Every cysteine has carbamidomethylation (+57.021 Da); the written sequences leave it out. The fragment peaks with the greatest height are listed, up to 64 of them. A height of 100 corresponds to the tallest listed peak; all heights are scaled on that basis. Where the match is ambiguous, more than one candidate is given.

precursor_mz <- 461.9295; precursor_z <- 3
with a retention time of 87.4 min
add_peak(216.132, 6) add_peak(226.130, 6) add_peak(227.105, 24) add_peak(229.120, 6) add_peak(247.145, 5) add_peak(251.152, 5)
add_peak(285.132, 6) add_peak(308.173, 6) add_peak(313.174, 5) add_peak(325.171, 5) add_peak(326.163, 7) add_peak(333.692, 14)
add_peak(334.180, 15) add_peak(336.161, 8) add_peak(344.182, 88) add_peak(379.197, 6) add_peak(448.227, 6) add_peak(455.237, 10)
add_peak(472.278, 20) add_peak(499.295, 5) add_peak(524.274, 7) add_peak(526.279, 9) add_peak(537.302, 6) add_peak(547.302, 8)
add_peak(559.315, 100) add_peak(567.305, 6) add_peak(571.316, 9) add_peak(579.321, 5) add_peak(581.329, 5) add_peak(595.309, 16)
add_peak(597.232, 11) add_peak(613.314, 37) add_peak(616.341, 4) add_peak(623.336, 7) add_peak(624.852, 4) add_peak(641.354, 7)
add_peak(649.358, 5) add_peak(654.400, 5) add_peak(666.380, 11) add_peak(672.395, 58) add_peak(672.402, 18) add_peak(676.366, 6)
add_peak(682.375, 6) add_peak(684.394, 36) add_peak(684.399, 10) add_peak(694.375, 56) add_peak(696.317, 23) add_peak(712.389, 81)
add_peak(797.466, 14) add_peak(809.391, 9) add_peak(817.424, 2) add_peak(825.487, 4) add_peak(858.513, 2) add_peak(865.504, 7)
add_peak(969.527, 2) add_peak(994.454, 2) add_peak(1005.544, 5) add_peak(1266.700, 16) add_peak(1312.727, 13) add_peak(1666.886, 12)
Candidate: AGLHFSVISKPEV (near certain)
Mods: none
Theoretical neutral mass: 1382.7558 Da
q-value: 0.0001
Organism: Xenopus laevis
Neutral mass: 1382.767 Da
What each peak is: {"PE internal": 227.105, "y2-H2O": 229.120, "LH internal": 251.152, "GLH internal": 308.173, "FSV internal": 334.180, "y3": 344.182, "y4": 472.278, "b5": 526.279, "y5": 559.315, "b6-H2O": 595.309, "b6": 613.314, "b12-H2O^2+": 624.852, "y6": 672.395, "b7-H2O": 694.375, "b7": 712.389, "y9": 1005.544, "b12": 1266.700, "y12": 1312.727}

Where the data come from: The sample derives from Xenopus laevis. Experimental condition: material: chromatin immunoprecipitate from sperm nuclei replicated in egg extract; extract: formaldehyde cross-linked chromatin immunoprecipitation, in-gel tryptic digest. The proteins were cleaved with trypsin. The instrument in this experiment was TripleTOF 4600.